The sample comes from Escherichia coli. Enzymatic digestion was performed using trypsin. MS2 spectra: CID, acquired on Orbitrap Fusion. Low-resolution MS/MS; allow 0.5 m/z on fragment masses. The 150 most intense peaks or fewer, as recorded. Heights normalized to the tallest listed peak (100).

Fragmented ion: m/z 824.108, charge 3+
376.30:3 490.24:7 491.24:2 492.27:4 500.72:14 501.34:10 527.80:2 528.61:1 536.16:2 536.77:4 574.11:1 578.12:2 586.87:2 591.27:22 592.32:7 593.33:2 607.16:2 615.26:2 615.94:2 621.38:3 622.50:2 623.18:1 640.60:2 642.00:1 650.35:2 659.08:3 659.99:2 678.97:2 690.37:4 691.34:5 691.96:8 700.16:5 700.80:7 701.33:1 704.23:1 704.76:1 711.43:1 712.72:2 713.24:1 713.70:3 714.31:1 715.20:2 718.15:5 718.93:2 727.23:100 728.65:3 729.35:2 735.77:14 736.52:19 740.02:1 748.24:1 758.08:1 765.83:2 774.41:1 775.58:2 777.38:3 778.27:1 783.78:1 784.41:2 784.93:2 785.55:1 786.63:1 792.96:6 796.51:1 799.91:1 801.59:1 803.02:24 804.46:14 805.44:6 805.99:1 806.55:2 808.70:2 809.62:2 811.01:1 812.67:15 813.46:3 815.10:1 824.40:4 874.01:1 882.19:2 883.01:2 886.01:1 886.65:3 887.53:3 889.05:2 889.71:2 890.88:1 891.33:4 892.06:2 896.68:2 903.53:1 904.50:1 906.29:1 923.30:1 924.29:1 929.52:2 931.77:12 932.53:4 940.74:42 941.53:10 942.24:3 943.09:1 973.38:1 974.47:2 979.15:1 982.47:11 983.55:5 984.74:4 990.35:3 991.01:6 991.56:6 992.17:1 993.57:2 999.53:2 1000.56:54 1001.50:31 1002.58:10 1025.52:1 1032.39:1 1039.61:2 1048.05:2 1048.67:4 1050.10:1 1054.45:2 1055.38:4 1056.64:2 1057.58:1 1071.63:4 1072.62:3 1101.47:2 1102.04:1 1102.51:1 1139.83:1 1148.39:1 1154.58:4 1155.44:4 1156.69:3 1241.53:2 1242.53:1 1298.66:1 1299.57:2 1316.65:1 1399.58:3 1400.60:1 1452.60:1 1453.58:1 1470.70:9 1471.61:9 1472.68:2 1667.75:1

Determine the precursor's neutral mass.
First m/z − 1.00728, then × 3: 2469.302 Da.

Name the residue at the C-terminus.
K = lysine.

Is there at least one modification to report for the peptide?
Yes. The peptide carries the following: a TMT 6/10/11-plex tag on K21.

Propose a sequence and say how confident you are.
HIIQGPMYDVSGTAPVNVTNK(+229.16)
Match confidence: confident
Close rivals: none

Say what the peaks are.
376.30 → y1
490.24 → y2
491.24 → y2 isotope
492.27 → b4
500.72 → y7 2+
591.27 → y3
592.32 → y3 isotope
621.38 → b11 2+
659.08 → y11 2+
690.37 → y4
727.23 → b14-H2O 2+ or b14-NH3 2+
735.77 → b14 2+
765.83 → y13 2+
777.38 → b7
778.27 → b7 isotope
784.41 → b15 2+
804.46 → y5
805.44 → y5 isotope
931.77 → b18-H2O 2+ or b18-NH3 2+
940.74 → b18 2+
991.01 → b19 2+
1000.56 → y7
1001.50 → y7 isotope
1048.05 → b20 2+
1055.38 → b9
1071.63 → y8
1072.62 → y8 isotope
1154.58 → b10
1399.58 → b13
1400.60 → b13 isotope
1470.70 → b14
1471.61 → b14 isotope

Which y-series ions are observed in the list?
y1, y2, y3, y4, y5, y7, y8, y11 and y13.

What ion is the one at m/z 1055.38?
The ion at m/z 1055.38 is b9, corresponding to the first 9 residues (HIIQGPMYD), charge 1+.

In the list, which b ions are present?
b4, b7, b9, b10, b11, b13, b14, b15, b18, b19 and b20.